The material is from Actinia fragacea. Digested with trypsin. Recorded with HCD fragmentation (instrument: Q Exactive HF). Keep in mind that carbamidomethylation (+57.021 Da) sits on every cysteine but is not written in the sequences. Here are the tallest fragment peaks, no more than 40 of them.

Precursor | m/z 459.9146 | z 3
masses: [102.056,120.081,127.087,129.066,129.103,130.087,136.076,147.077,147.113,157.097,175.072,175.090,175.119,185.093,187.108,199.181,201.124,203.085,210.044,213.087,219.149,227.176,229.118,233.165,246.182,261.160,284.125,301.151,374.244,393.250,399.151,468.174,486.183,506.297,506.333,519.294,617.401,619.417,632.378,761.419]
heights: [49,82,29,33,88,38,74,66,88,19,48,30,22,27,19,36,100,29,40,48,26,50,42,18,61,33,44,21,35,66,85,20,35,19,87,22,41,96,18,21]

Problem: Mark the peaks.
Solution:
mz,ion
147.113,y1
246.182,y2
393.250,y3
506.333,y4
619.417,y5
175.072,b2
129.103,y1-H2O
130.087,y1-NH3
147.077,a2
284.125,PDA internal
374.244,ILF internal
399.151,PDAD internal
486.183,PDADS internal
120.081,F immonium

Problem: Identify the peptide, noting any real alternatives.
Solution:
  SSPDADSVILFVK	99%

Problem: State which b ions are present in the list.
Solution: b2.

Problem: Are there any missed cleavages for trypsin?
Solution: Count: 0.

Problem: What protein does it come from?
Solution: Translocon-associated protein subunit alpha (LOC116305411, A0A6P8IVP0, Actinia tenebrosa), residues 99 to 111.